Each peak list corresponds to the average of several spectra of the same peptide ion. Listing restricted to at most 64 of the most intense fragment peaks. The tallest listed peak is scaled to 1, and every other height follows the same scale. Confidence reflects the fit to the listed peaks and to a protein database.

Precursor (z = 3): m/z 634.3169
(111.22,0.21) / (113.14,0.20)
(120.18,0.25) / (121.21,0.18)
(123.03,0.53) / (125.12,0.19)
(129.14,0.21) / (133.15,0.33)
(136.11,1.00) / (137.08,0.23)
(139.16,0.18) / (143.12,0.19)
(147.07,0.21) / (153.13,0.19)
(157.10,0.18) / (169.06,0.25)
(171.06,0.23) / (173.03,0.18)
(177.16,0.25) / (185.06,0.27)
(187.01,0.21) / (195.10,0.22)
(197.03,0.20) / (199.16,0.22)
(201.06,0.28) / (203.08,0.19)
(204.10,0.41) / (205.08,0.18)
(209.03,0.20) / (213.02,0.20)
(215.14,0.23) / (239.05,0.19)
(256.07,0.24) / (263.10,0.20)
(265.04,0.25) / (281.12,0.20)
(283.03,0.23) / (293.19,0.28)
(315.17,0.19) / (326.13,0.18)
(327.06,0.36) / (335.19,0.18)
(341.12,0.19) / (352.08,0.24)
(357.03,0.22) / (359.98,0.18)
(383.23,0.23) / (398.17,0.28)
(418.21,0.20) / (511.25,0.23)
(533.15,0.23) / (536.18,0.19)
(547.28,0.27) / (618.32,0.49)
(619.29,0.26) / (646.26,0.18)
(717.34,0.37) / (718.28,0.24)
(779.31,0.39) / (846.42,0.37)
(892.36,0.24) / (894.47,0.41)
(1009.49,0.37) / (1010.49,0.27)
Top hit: FGM[+15.9949]LADQIYEVAETLGK - confident
Molecular formula: C85H133N19O28S
Calculated monoisotopic mass: 1899.9288 Da
Share of listed intensity explained: 33%
Bond coverage: 11 of 16
Residues whose order the peaks leave open: F1-M3, L4-A5, D6-Q7, T14-L15
What each peak is:
y1	147.07
y2	204.10
y4	418.21
y5	547.28
y6	618.32
y7	717.34
y8	846.42
y9	1009.49
b3	352.08
b5	536.18
b7	779.31
b8	892.36
b2-H2O or y2-NH3	187.01
Y immonium	136.11
y6 isotope	619.29
y9 isotope	1010.49

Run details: Species: Zea mays. These are HCD spectra. Fragments were measured at unit resolution, so match them within 0.5 m/z.